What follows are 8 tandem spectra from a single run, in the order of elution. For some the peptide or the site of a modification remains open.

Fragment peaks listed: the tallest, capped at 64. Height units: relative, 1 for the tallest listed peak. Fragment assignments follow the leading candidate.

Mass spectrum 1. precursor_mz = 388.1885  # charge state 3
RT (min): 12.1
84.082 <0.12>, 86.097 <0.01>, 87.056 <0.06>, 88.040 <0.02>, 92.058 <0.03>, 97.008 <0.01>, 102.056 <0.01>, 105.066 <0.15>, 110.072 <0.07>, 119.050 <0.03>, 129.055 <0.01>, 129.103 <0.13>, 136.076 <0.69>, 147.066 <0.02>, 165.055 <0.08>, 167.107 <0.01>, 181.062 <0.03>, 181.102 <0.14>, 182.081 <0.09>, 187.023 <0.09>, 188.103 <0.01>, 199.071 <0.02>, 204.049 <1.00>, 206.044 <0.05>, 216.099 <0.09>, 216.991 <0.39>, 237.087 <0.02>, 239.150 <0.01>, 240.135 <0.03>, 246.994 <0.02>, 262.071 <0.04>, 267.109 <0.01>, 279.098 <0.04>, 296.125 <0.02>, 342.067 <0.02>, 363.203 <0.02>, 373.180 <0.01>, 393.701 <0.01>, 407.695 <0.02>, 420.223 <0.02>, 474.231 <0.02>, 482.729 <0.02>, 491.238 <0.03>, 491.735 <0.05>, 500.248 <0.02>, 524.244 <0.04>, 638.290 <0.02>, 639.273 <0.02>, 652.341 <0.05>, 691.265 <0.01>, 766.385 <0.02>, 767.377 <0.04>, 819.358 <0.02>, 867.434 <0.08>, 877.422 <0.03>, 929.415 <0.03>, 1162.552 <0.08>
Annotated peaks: 182.081 y1, 296.125 y2, 691.265 y5, 819.358 y6, 474.231 y7(2+), 216.099 b2, 867.434 b7, 491.238 b8(2+), 279.098 y2-17, 199.071 b2-17, 482.729 b8-17(2+), 188.103 a2, 1162.552 prec, 524.244 int KEEH, 84.082 imm K-17, 87.056 imm N, 102.056 imm E, 110.072 imm H, 136.076 imm Y
Proposed peptides:
1. SQKKEEHNY, probability 0.99
Precursor error: +1.9 ppm
Explained intensity: 36%
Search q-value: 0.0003
Taxon: Homo sapiens
Order not fixed by the main ion series: S1-Q2, E5-H7

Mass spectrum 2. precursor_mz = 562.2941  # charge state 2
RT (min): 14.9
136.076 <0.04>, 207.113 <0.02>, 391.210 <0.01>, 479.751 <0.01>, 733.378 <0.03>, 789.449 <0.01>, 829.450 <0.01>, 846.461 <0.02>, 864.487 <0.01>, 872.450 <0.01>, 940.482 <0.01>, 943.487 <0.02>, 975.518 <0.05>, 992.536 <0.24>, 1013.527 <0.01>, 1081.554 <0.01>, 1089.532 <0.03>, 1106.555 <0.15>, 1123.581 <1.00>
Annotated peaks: 733.378 y6, 391.210 b3, 789.449 b6, 846.461 b7, 872.450 y7-17, 943.487 y8-17, 829.450 b7-17, 207.113 a2, 1123.581 prec, 136.076 imm Y
Proposed peptides:
1. YARKRNGQM, probability 0.90
Precursor error: +1.8 ppm
Explained intensity: 68%
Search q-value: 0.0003
Taxon: Homo sapiens
Order not fixed by the main ion series: Y1-R3, K4-N6, Q8-M9

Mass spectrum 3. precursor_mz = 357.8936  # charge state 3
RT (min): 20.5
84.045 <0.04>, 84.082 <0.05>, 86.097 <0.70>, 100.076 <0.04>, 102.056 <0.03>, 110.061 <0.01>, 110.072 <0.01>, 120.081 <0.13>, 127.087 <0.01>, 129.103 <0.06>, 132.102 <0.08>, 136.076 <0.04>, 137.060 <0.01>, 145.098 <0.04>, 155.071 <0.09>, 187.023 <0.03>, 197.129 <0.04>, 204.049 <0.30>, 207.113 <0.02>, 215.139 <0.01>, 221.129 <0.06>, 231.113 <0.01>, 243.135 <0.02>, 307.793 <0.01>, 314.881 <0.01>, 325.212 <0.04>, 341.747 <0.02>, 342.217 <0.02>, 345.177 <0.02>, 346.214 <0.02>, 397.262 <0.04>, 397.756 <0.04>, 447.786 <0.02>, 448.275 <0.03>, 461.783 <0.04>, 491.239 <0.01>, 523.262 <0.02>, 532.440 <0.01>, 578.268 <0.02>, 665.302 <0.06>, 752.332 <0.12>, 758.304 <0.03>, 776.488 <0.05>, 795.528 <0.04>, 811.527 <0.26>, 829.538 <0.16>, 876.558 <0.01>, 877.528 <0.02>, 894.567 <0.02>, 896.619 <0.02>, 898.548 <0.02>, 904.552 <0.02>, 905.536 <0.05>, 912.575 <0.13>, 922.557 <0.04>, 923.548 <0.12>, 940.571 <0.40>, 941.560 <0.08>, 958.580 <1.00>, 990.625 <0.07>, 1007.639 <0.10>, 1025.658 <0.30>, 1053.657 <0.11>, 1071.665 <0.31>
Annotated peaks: 132.102 y1, 829.538 y6, 314.881 y7(3+), 243.135 b2, 342.217 b5(2+), 811.527 b6, 940.571 b7, 397.262 b6-18(2+), 397.756 b6-17(2+), 922.557 b7-18, 923.548 b7-17, 461.783 b7-18(2+), 102.056 a1, 215.139 a2, 912.575 a7, 1071.665 prec, 84.045 imm E-18, 84.082 imm K-17, 86.097 imm L/I
Proposed peptides:
1. ELRRKKEI, probability 0.65

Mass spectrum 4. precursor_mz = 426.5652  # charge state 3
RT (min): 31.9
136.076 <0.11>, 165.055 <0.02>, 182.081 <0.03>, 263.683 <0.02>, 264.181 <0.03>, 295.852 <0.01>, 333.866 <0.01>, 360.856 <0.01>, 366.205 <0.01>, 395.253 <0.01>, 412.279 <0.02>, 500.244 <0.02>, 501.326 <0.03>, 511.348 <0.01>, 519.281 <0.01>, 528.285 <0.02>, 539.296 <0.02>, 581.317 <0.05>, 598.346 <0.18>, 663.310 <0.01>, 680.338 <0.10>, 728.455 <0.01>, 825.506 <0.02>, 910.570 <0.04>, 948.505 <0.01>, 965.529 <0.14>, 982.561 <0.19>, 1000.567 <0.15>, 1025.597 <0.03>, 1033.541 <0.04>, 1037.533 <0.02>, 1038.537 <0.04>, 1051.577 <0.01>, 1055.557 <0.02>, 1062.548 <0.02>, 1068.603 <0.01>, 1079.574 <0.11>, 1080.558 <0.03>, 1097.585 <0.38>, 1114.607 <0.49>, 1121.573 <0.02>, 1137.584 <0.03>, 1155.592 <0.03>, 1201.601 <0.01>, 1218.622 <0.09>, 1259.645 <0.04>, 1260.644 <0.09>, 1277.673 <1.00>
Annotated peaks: 182.081 y1, 680.338 y5, 1121.573 y9, 412.279 b3, 598.346 b5, 982.561 b8, 663.310 y5-17, 395.253 b3-17, 581.317 b5-17, 965.529 b8-17, 1079.574 b9-17, 1277.673 prec, 500.244 int DLRD, 136.076 imm Y
Proposed peptides:
1. RVRADLRDNY, probability 0.99
Precursor error: +7.9 ppm
Explained intensity: 52%
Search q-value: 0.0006
Taxon: Homo sapiens
Order not fixed by the main ion series: V2-R3, A4-D5, L6-D8

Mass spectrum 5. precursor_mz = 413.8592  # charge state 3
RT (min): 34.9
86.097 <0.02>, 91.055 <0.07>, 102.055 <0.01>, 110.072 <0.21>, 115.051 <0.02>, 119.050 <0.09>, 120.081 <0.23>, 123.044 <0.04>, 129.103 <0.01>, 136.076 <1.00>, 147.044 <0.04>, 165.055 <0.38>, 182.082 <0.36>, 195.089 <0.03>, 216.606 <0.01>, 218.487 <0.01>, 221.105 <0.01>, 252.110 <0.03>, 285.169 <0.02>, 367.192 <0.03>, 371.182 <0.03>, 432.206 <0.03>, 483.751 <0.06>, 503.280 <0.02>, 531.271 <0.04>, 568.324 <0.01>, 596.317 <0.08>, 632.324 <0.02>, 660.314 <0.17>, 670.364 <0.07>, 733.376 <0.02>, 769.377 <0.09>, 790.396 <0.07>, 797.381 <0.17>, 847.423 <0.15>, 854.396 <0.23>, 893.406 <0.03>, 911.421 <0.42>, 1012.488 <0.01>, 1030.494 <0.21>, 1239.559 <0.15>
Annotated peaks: 182.082 y1, 285.169 b2, 432.206 b3, 216.606 b3(2+), 531.271 b4, 660.314 b5, 797.381 b6, 854.396 b7, 911.421 b8, 596.317 b5-64, 733.376 b6-64, 790.396 b7-64, 847.423 b8-64, 893.406 b8-18, 503.280 a4, 632.324 a5, 769.377 a6, 1239.559 prec, 115.051 int GG, 195.089 int HG, 252.110 int HGG, 102.055 imm E, 110.072 imm H, 120.081 imm F, 136.076 imm Y
Proposed peptides:
1. RQM(ox)VEHGGFY, probability 0.99
Precursor error: +4.5 ppm
Explained intensity: 77%
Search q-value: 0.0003
Taxon: Homo sapiens
Order not fixed by the main ion series: R1-Q2

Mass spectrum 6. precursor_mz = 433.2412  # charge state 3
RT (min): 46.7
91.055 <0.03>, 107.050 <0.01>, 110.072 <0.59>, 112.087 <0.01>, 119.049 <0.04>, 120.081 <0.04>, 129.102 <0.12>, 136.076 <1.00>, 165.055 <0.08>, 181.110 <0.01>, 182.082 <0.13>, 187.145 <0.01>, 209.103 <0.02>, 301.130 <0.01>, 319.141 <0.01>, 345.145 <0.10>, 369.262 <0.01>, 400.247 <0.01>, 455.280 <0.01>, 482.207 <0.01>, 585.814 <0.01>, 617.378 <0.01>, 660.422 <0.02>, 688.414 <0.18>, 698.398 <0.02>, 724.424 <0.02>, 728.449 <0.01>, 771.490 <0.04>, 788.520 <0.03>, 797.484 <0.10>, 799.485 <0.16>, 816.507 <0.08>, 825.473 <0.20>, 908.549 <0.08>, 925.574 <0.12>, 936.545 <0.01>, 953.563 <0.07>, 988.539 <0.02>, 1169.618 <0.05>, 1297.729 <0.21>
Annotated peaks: 182.082 y1, 345.145 y2, 482.207 y3, 1169.618 y9, 816.507 b7, 953.563 b8, 728.449 b6-17, 799.485 b7-17, 400.247 b7-17(2+), 936.545 b8-17, 788.520 a7, 925.574 a8, 181.110 int AH-28, 209.103 int AH, 301.130 int HY, 110.072 imm H, 112.087 imm R-17, 120.081 imm F, 136.076 imm Y
Proposed peptides:
1. KTLRFVAHYY, probability 0.90
Precursor error: +3.0 ppm
Explained intensity: 67%
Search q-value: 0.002
Taxon: Homo sapiens
Order not fixed by the main ion series: T2-A7

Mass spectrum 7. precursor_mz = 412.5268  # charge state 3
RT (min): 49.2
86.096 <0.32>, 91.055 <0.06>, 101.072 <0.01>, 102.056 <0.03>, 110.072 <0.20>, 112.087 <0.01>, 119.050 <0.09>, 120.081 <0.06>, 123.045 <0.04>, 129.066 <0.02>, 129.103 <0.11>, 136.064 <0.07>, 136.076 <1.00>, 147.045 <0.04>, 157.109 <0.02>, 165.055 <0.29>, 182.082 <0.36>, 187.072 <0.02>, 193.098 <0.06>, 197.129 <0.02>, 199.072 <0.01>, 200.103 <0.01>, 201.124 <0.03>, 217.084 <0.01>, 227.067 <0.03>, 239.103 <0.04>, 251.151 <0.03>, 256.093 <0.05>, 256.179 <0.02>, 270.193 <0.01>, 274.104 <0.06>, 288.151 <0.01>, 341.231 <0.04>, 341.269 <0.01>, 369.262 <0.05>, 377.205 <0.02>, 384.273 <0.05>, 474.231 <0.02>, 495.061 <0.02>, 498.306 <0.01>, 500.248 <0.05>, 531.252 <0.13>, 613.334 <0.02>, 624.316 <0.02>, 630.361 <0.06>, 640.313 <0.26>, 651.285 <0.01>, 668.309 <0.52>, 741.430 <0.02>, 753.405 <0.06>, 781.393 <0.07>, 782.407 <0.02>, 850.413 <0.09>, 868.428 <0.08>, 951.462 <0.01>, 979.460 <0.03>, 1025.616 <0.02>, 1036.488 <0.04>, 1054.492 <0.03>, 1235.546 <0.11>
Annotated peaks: 182.082 y1, 239.103 y2, 288.151 b2, 474.231 b3, 531.252 b4, 668.309 b5, 781.393 b6, 868.428 b7, 1054.492 b9, 136.064 b2-17(2+), 651.285 b5-17, 850.413 b7-18, 979.460 b8-18, 1036.488 b9-18, 640.313 a5, 753.405 a6, 187.072 int EG, 199.072 int SE-18, 201.124 int LS, 217.084 int SE, 251.151 int HL, 256.093 int SEG-18, 274.104 int SEG, 86.096 imm L/I, 102.056 imm E, 110.072 imm H, 112.087 imm R-17, 136.076 imm Y
Proposed peptides:
1. RMWGHLSEGY, probability 0.99
Precursor error: +2.6 ppm
Explained intensity: 71%
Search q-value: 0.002
Taxon: Homo sapiens
Order not fixed by the main ion series: R1-M2

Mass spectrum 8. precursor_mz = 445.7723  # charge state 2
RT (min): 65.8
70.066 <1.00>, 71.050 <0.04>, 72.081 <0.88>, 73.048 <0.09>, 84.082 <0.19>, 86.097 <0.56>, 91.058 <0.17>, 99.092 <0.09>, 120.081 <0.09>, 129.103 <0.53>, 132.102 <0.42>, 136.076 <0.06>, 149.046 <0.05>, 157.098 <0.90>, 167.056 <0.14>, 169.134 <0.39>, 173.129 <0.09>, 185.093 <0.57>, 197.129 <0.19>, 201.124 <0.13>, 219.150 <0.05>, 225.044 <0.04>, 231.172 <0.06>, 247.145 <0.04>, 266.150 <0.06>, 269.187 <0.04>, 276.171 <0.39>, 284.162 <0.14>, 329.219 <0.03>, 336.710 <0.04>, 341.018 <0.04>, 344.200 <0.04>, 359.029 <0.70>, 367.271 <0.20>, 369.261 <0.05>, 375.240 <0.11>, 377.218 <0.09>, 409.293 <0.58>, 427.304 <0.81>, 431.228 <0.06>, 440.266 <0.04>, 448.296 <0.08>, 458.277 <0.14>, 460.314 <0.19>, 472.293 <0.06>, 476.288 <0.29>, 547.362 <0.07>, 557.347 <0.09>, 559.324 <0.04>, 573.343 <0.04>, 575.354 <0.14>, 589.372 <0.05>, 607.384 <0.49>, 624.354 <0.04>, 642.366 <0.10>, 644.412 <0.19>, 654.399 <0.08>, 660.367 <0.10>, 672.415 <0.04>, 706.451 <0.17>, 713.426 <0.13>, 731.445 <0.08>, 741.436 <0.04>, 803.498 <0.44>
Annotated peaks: 132.102 y1, 231.172 y2, 460.314 y4, 607.384 y5, 706.451 y6, 803.498 y7, 185.093 b2, 284.162 b3, 431.228 b4, 559.324 b5, 660.367 b6, 589.372 y5-18, 266.150 b3-18, 642.366 b6-18, 741.436 b7-18, 157.098 a2, 169.134 int PV-28, 173.129 int TV-28, 197.129 int PV, 201.124 int TV, 219.150 int VF-28, 247.145 int VF, 276.171 int FK, 329.219 int KTV, 344.200 int PVF, 375.240 int VFK, 377.218 int FKT, 472.293 int PVFK, 476.288 int VFKT, 573.343 int PVFKT, 70.066 imm P, 72.081 imm V, 84.082 imm K-17, 86.097 imm L/I, 120.081 imm F
Proposed peptides:
1. SPVFKTVL, probability 0.99
Precursor error: +3.1 ppm
Explained intensity: 64%
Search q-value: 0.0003
Taxon: Homo sapiens
Order not fixed by the main ion series: none

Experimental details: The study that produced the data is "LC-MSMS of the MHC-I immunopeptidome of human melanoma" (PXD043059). The sample under study is from Homo sapiens. Recorded for this sample: extract: MHC class I immunoprecipitated peptides. Data were acquired on peptides that had not been treated with a protease. Spectrometer: orbitrap.